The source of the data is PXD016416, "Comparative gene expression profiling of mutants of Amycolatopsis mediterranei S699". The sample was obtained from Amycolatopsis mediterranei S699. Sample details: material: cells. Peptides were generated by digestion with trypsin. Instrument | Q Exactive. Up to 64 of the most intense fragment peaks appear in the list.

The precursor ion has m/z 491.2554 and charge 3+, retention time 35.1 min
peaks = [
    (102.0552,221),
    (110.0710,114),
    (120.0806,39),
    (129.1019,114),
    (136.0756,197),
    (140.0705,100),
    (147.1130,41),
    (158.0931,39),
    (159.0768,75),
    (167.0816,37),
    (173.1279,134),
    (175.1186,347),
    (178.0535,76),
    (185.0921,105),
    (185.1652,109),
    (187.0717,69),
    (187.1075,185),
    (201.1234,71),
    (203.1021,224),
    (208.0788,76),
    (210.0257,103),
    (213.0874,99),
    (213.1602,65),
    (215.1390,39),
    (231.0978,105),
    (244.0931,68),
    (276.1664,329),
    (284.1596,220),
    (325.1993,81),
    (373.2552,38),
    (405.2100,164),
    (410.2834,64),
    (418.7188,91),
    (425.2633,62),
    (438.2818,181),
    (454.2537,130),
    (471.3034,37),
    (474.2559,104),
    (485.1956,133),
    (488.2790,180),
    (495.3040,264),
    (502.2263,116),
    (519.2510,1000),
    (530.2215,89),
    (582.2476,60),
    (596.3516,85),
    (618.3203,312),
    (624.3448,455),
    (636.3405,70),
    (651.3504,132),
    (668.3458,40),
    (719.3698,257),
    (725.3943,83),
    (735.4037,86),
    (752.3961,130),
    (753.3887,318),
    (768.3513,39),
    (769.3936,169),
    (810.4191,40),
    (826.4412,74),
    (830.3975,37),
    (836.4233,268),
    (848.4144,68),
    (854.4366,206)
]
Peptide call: RPALGEETVNETR, 99%
Elemental formula: C60H102N20O23
Error: +1.2 ppm
Explained intensity: 64%
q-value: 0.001
Source protein: DNA-directed RNA polymerase subunit alpha (rpoA, A0A9R0NRB7)
Position in protein: 6-18
Protein's organism: Amycolatopsis mediterranei
Observed mass: 1470.744 Da
Termini: one end was not made by the enzyme
Ion assignments: imm. E (102.0552) | y1-NH3 (158.0931) | internal-GE-CO (159.0768) | internal-TV-CO (173.1279) | y1 (175.1186) | internal-GE (187.0717) | internal-TV (201.1234) | internal-ET-CO (203.1021) | internal-ET-H2O (213.0874) | internal-ET (231.0978) | internal-NE (244.0931) | y2 (276.1664) | b3 (325.1993) | y3 (405.2100) | b8-H2O++ (418.7188) | b4 (438.2818) | b5 (495.3040) | y4-NH3 (502.2263) | y4 (519.2510) | a6 (596.3516) | y5 (618.3203) | b6 (624.3448) | y6 (719.3698) | a7 (725.3943) | b7 (753.3887) | a8 (826.4412) | y7-H2O (830.3975) | b8-H2O (836.4233) | y7 (848.4144) | b8 (854.4366)